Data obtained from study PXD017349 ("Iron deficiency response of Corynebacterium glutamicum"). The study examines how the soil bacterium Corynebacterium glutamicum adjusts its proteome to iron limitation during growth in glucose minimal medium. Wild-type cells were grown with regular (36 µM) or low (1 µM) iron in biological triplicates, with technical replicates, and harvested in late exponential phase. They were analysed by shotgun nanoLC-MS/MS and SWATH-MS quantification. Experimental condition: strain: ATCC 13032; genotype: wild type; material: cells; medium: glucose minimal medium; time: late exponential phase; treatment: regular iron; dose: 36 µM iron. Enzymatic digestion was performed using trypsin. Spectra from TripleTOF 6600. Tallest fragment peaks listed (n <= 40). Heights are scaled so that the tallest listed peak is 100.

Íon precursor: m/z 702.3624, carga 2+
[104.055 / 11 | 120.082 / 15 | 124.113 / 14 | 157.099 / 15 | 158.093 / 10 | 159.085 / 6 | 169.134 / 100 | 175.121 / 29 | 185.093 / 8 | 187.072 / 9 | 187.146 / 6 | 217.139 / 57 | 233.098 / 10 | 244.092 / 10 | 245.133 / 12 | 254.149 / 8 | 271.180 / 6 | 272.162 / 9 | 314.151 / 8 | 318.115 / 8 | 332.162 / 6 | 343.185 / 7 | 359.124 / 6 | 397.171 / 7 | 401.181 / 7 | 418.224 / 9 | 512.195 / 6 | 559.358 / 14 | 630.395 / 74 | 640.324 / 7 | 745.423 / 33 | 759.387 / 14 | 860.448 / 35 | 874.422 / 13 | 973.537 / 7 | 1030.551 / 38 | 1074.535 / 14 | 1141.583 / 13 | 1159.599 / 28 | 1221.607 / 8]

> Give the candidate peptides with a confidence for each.
LMEGLDDAGLTLR
Estimated confidence: near certain

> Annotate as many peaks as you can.
630.395 (y6) | 217.139 (a2) | 1030.551 (y10) | 860.448 (y8) | 745.423 (y7) | 175.121 (y1) | 1159.599 (y11) | 559.358 (y5) | 1141.583 (y11-H2O) | 245.133 (b2) | 104.055 (imm. M) | 158.093 (y1-NH3) | 244.092 (internal-DAG) | 187.072 (internal-EG) | 272.162 (internal-GLT) | 318.115 (internal-MEG) | 254.149 (internal-GLT-H2O) | 973.537 (y9) | 271.180 (y2-NH3)
Probable second peptide in the scan: SPFSIDQNVWGR (2+, m/z 703.34): 185.093 (b2) | 332.162 (b3) | 418.224 (y3) | 759.387 (y6) | 874.422 (y7) | 1074.535 (y9) | 1221.607 (y10)